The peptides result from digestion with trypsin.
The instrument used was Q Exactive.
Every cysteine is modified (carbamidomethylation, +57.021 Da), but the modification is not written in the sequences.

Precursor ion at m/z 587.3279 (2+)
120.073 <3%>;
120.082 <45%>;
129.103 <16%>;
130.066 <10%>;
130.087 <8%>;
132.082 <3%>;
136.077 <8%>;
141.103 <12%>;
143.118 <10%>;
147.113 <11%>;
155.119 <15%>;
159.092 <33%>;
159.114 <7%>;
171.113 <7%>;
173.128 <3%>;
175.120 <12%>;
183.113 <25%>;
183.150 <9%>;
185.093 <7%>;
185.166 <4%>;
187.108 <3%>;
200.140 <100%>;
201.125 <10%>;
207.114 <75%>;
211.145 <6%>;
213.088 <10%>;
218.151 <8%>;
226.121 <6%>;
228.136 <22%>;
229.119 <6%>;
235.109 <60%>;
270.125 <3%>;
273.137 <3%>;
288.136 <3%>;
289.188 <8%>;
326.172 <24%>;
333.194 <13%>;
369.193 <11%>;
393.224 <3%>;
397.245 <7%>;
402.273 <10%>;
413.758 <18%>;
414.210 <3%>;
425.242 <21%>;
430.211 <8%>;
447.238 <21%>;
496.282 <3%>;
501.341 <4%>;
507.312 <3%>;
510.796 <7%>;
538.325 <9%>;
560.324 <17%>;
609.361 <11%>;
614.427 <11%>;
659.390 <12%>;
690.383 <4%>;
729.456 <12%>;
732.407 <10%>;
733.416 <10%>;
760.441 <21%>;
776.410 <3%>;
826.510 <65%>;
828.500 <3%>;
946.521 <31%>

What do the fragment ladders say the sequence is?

Charge 2+ and m/z 587.3279 put the neutral mass of the precursor at 1172.641 Da.

y series, read from the C-terminus, starting from water plus a proton (19.018):
y1 147.113: +128.095 = K
y2 333.194: +186.081 = W
y3 447.238: +114.044 = N
y4 560.324: +113.086 = L/I
y5 659.390: +99.066 = V
y6 760.441: +101.051 = T
y7 946.521: +186.080 = W
From the last y ion up to MH+: 227.13 = a gap, perhaps A + R, or L/I + N, or Q + V

Combined: <gap 227.13>WTVLNWK. These steps give only the mass of each gap. L is written for L/I.

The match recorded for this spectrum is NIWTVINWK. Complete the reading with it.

227.13 = NI (calculated 227.127)
Total: 1172.634 Da calculated, 1172.641 Da from the precursor.

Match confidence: near certain, 99%
Explained peaks: {"129.103": "y1-H2O+", "130.087": "y1-NH3+", "147.113": "y1+", "159.092": "imm. W", "200.140": "a2+", "228.136": "b2+", "333.194": "y2+", "430.211": "y3-NH3+", "447.238": "y3+", "560.324": "y4+", "659.390": "y5+", "760.441": "y6+", "946.521": "y7+"}